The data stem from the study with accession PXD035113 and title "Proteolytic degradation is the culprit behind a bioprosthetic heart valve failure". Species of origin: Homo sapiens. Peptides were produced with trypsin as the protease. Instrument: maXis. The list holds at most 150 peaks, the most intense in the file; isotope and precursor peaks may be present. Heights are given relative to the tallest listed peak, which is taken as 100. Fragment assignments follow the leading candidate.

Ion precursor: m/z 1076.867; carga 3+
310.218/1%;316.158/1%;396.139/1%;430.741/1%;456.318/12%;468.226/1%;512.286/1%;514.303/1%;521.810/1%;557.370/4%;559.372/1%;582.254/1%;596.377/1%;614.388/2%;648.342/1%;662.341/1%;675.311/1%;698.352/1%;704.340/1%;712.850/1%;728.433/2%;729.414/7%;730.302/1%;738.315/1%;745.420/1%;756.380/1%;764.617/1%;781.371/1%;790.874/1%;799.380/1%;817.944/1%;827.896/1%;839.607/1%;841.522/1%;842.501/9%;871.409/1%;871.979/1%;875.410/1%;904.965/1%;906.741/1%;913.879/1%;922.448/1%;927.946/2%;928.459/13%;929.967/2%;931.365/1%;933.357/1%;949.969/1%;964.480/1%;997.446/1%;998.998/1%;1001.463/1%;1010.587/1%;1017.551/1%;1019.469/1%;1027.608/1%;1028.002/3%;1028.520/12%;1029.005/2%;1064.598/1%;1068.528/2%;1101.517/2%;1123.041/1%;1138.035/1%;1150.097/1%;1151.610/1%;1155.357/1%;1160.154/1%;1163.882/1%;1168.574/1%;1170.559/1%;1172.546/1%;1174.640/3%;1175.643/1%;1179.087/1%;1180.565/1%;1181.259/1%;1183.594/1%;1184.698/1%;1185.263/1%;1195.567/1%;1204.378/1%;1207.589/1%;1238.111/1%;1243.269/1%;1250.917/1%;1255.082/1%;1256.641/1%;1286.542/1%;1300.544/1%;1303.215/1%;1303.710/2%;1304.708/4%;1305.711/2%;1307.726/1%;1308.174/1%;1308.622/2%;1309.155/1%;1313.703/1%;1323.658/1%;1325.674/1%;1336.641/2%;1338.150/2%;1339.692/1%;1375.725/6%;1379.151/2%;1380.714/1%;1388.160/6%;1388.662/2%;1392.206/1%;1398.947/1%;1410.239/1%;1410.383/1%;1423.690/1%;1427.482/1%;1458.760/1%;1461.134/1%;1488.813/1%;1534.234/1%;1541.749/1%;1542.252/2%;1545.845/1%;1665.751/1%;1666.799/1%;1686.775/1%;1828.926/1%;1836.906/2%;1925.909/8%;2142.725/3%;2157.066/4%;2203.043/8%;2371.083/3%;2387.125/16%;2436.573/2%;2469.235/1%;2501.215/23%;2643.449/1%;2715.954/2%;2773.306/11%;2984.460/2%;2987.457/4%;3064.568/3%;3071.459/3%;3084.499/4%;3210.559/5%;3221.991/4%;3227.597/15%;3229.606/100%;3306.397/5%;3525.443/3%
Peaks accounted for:
456.318	y4+
557.370	y5+
614.388	y6+
728.433	y7+
841.522	y8+
1027.608	y9+
514.303	y9++
1174.640	y10+
1303.710	y11+
2984.460	y27+
512.286	b5+
922.448	b8+
1423.690	b12+
799.380	b14++
871.409	b16++
927.946	b17++
1925.909	b18+
1028.002	b19++
1101.517	b20++
2501.215	b22+
1336.641	b24++
2773.306	b25+
1541.749	b28++
596.377	y6-H2O+
1010.587	y9-NH3+
3064.568	y28-NH3+
1666.799	b15-H2O+
1836.906	b17-H2O+
1175.643	y10+ 13C
1542.252	b28++ 13C
Peptide call: FPAPVHIC[Carbamidomethyl]VSWESSSGIAEFWINGTPLVK 0.90
Modified residues: carbamidomethylation on C8
Monoisotopic mass: 3227.6114 Da
Matched intensity: 23%
Cleavages seen: 16 of 28
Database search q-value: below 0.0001
Species: Homo sapiens
Neutral mass: 3227.579 Da